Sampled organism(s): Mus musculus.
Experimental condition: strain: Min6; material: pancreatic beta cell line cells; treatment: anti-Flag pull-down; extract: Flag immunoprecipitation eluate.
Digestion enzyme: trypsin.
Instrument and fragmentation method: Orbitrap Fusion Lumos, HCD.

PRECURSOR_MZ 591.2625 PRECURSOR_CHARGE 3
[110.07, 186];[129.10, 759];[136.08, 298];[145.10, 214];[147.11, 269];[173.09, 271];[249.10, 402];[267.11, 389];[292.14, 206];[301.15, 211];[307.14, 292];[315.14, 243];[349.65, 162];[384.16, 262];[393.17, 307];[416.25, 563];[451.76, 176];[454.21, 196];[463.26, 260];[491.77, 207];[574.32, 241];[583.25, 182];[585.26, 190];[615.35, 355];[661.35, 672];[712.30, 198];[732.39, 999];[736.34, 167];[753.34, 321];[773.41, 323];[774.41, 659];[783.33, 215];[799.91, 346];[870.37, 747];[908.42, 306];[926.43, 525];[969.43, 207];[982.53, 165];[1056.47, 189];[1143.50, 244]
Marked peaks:
| m/z | ion |
|---|---|
| 147.11 | y1 +K |
| 307.14 | y2 +C[Carbamidomethyl] |
| 454.21 | y3 +F |
| 583.25 | y4 +E |
| 712.30 | y5 +E |
| 870.37 | y7 +SA |
| 969.43 | y8 +V |
| 1056.47 | y9 +S |
| 1143.50 | y10 +S |
| 753.34 | y14(2+) |
| 267.11 | b2 +EH |
| 315.14 | b6(2+) |
| 129.10 | y1-H2O |
| 249.10 | b2-H2O |
| 349.65 | b7-H2O(2+) |
| 393.17 | b8-H2O(2+) |
| 585.26 | prec-H2O(3+) |
| 292.14 | internal GPH |
| 110.07 | H immonium |
Sequences that fit:
1. EHAGPHSSVSAEEFC[Carbamidomethyl]K: firm
Theoretical neutral mass: 1770.7631 Da; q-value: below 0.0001; Source protein: Probable helicase senataxin (Setx, A2AKX3); Measured neutral mass: 1770.766 Da
Likely also present: ATPRPDSNSLASSAPATK (3+), giving b2 173.09, y4 416.25, y6 574.32, y7 661.35, y8 732.39, b9 926.43